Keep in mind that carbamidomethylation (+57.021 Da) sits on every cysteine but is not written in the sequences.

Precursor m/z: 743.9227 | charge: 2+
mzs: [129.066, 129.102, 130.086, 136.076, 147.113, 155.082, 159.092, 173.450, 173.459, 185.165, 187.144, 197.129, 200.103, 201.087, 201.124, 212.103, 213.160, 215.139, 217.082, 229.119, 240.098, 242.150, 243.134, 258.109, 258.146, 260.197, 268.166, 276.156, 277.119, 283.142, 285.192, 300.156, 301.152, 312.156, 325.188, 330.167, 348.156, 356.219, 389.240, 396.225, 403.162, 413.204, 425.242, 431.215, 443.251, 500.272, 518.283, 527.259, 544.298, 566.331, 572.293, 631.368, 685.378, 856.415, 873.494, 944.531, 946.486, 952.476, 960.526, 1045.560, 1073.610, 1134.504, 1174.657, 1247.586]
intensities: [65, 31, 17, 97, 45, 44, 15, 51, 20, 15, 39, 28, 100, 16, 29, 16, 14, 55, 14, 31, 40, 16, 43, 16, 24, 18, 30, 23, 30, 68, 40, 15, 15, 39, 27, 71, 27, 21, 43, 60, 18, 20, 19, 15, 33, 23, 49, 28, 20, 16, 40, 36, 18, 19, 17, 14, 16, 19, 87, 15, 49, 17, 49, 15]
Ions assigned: 147.11 is y1 +K; 276.16 is y2 +E; 389.24 is y3 +L; 518.28 is y4 +E; 631.37 is y5 +I; 873.49 is y7 +EI; 960.53 is y8 +S; 1073.61 is y9 +I; 1174.66 is y10 +T; 129.07 is b2 +AG; 200.10 is b3 +A; 129.10 is y1-H2O; 130.09 is y1-NH3; 258.15 is y2-H2O; 500.27 is y4-H2O; 396.23 is b5-H2O; 242.15 is int. GAL; 312.16 is int. ISE-H2O; 330.17 is int. ISE; 356.22 is int. EII; 431.22 is int. TISE; 443.25 is int. ISEI
Interpretation: AGALTISEIIELEK
Confidence: secure
Formula: C66H115N15O23 | Calculated mass: 1485.8290 Da | Error: +1.2 ppm | Explained intensity: 44% | Protein: UDP-N-acetylglucosamine--N-acetylmuramyl-(pentapeptide) pyrophosphoryl-undecaprenol N-acetylglucosamine transferase (murG, Q8R5N5) | Position in protein: 264-277 | Observed mass: 1485.831 Da

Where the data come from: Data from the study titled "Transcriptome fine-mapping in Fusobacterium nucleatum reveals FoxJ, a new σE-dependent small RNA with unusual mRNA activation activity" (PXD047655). The sample was obtained from Fusobacterium nucleatum subsp. nucleatum ATCC 23726. Experimental condition: strain: ATCC 23726; material: cells; genome: NZ_CP028109.1. Digestion of the proteins employed trypsin. For these measurements the instrument was Orbitrap Fusion and fragmentation was done by HCD.